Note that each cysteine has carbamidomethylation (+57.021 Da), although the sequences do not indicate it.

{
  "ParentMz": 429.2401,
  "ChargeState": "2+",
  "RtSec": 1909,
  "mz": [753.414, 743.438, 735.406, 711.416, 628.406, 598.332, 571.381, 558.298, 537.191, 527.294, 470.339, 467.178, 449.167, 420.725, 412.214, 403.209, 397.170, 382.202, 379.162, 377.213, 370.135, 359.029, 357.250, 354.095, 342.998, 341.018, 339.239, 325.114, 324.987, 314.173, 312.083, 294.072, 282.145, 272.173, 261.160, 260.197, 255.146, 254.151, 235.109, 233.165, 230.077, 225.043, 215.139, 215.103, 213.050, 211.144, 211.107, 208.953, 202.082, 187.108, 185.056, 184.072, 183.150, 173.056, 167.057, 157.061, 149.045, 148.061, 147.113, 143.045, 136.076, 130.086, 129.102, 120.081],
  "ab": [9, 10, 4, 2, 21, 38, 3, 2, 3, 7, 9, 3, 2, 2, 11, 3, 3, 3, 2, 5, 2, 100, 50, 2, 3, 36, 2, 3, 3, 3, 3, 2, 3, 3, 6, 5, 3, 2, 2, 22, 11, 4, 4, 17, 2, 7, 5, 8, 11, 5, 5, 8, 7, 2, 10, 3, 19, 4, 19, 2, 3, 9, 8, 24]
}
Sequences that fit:
1. NDGTLPLK [almost certain]
Molecular formula: C37H64N10O13 | Precursor mass error: +0.3 ppm | Intensity explained: 27% | Backbone bonds with an ion: 7 of 7 | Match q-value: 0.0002 | Protein match: Probable exo-1,4-beta-xylosidase bxlB (bxlB, Q2TYT2) | Position in protein: 422-429 | Organism: Aspergillus oryzae | Stretches of unproven order: none
Assignments: 129.102 is y1-H2O, 130.086 is y1-NH3, 147.113 is y1, 202.082 is a2, 213.050 is b2-NH3, 230.077 is b2, 260.197 is y2, 339.239 is y3-H2O, 357.250 is y3, 370.135 is b4-H2O, 420.725 is p-NH3^2, 470.339 is y4, 571.381 is y5, 628.406 is y6, 743.438 is y7

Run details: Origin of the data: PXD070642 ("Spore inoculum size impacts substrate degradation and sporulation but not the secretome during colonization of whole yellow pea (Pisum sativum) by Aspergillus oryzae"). Species listed for the study: Lathyrus oleraceus and Aspergillus oryzae RIB40. Recorded for this sample: material: aqueous extract of colonized pea; time: 7 days; medium: whole yellow pea (solid-state fermentation). Cleavage enzyme: trypsin. Acquired on Orbitrap Exploris 480.